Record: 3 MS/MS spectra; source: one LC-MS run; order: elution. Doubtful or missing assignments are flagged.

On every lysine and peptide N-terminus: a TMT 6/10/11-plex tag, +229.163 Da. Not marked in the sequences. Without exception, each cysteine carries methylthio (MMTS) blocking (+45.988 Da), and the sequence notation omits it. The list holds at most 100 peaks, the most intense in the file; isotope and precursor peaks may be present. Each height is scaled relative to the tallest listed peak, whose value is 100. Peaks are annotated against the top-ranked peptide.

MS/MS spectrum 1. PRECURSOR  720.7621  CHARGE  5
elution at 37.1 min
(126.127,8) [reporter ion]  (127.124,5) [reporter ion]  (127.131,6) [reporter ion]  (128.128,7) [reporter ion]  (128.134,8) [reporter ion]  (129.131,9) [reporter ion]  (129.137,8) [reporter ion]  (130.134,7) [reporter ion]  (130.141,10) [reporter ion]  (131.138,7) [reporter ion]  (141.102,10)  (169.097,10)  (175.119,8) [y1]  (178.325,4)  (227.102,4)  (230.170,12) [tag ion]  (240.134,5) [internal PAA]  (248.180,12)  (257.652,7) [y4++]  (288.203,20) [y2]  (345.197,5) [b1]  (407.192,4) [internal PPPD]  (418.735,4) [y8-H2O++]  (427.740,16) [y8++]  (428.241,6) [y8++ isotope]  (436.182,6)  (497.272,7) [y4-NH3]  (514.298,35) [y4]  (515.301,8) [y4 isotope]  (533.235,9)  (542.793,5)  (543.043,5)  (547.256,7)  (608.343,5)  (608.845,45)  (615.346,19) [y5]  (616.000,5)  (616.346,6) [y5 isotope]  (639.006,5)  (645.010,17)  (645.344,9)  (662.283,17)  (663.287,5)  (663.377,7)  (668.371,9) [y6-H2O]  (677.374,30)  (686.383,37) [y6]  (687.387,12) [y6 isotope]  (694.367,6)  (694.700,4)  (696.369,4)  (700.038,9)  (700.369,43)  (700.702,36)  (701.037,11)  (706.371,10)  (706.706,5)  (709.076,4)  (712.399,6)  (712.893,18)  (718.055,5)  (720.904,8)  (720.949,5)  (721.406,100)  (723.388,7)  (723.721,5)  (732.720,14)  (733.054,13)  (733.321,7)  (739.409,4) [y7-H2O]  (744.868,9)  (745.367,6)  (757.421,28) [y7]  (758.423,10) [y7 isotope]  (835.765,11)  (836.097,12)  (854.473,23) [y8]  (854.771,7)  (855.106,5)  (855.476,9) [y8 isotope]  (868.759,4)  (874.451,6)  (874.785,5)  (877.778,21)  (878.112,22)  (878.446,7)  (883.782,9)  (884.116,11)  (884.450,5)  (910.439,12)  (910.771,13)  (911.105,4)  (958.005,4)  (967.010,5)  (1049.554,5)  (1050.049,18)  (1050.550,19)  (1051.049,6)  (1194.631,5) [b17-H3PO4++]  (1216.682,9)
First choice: N(deam)S(ph)DNAPEKGNKSPSPPPDGSPAATPEIR via the M+1 peak
Est. probability: 0.75
Other possibilities: NSDNAPEKGNKSPSPPPDGS(ph)PAATPEIR via the M+2 peak [0.10]; something unlisted [0.15]
From protein: Bridging integrator 1 (Bin1, A0AAQ4VMS1)
Position in protein: 269-296

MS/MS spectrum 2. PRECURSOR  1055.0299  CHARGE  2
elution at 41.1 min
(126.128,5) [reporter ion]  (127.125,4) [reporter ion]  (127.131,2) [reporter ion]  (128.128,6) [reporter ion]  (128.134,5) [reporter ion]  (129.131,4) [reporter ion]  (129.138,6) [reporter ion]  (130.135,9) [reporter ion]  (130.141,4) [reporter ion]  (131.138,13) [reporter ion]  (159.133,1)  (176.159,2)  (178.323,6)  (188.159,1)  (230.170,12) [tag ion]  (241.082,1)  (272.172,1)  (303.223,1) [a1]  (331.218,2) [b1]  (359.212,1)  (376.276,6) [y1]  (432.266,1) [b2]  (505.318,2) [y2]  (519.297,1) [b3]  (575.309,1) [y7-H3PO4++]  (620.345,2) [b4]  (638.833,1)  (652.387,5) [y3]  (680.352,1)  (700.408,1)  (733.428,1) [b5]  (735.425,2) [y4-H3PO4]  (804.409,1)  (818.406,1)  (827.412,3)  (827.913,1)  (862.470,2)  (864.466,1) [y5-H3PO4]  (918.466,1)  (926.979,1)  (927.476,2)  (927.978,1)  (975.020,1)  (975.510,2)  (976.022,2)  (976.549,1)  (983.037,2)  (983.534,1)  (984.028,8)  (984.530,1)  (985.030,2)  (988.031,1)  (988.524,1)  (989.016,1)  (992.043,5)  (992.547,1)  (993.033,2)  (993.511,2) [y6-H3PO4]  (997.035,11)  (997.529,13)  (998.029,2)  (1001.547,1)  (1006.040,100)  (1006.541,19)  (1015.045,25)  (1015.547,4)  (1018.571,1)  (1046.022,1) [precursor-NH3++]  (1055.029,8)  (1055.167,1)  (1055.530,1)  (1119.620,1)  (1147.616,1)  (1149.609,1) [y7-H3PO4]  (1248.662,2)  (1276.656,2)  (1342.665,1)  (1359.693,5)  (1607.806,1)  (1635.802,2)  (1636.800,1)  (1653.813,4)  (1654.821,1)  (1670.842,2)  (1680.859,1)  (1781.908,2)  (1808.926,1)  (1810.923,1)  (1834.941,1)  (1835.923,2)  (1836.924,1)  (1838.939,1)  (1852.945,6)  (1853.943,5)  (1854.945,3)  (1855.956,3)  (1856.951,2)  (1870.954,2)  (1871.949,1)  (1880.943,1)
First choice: TTSTLQREET(ph)FEK via the M+1 peak
Est. probability: 0.65
Other possibilities: TTST(ph)LQ(deam)REETFEK [0.05]; something unlisted [0.30]

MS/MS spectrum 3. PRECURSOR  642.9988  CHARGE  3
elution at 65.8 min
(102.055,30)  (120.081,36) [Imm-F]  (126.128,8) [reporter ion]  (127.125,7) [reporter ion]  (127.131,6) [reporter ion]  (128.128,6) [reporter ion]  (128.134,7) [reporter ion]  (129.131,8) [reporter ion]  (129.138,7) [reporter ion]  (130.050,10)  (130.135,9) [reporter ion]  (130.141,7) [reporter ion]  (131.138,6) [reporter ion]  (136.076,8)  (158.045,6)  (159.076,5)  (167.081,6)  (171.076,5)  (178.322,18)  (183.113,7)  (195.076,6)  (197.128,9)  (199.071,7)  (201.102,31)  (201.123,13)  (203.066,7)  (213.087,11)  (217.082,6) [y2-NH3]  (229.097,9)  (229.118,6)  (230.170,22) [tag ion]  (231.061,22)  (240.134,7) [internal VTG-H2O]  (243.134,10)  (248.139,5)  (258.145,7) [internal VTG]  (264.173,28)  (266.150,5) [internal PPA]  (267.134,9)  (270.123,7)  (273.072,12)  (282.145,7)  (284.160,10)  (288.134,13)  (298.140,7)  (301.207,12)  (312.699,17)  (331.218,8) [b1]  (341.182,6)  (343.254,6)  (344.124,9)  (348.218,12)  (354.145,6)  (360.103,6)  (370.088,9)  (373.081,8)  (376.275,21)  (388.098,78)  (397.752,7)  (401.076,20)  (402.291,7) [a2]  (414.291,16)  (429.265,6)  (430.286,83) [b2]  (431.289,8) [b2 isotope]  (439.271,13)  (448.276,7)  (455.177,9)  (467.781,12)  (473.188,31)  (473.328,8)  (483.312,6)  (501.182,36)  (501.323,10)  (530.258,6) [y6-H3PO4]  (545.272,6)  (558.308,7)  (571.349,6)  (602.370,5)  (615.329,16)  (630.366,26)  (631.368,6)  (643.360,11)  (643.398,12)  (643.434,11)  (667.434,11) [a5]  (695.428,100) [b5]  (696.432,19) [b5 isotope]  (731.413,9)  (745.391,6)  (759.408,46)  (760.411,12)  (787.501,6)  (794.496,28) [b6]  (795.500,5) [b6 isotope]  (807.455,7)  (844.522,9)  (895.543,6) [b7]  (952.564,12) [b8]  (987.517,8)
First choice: TVPPAVTGVTFLS(ph)GGQS
Est. probability: 0.45
Other possibilities: TVPPAVTGVT(ph)FLSGGQS [0.25]; TVPPAVTGVTFLSGGQS(ph) [0.15]; TVPPAVT(ph)GVTFLSGGQS [0.10]
From protein: Fructose-bisphosphate aldolase A (Aldoa, P05064)
Position in protein: 260-276

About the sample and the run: The sample originates from Mus musculus. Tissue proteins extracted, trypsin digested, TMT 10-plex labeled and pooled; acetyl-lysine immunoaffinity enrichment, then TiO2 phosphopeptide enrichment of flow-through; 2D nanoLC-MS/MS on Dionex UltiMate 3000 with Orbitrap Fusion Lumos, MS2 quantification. Sample conditions: strain: C57BL/6J; material: quadriceps muscle; extract: TiO2 phosphopeptide enrichment (acetyl-lysine flow-through); sex: female; mixed groups: young, aged, aged + Corylin, pooled reference. Proteolysis was carried out with trypsin. Instrument = Orbitrap Fusion Lumos.